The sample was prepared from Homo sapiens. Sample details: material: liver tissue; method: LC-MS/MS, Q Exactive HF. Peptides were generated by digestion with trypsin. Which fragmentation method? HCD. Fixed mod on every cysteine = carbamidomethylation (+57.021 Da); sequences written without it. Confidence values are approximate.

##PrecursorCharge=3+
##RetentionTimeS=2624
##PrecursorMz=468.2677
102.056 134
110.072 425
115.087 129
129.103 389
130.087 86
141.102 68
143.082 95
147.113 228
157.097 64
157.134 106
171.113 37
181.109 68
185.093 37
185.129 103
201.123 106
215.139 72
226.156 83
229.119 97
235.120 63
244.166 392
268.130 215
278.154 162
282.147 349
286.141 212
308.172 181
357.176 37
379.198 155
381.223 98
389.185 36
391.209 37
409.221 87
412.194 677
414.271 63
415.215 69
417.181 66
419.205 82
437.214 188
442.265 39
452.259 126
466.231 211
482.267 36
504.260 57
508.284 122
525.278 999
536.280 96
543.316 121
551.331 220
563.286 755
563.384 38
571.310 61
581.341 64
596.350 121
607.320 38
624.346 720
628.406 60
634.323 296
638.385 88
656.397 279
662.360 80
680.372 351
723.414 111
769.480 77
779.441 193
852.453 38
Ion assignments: y1 147.11 | y2 244.17 | y3 381.22 | y4 452.26 | y5 551.33 | y6 680.37 | y7 779.44 | b3 412.19 | b4 525.28 | b5 624.35 | b6 723.41 | b7 852.45 | y1-H2O 129.10 | y1-NH3 130.09 | y2-H2O 226.16 | y6-H2O 662.36 | b5-NH3 607.32 | b10-H2O²⁺ 571.31 | a5 596.35 | internal-VA 171.11 | internal-DL-CO 201.12 | internal-DL 229.12 | internal-HP 235.12 | internal-VAH 308.17 | internal-EVAH 437.21 | immonium E 102.06 | immonium H 110.07
Peptide call: [Carbamyl]-RPDLVVEVAHPK [90%]
Chemical formula: C62H103N19O18
Calculated mass: 1401.7728 Da
Matched intensity: 57%
Backbone bonds with an ion: 9 of 11
Source protein: Aspartate dehydrogenase domain-containing protein (ASPDH, A6ND91)
Residues the ladder does not order: R1-D3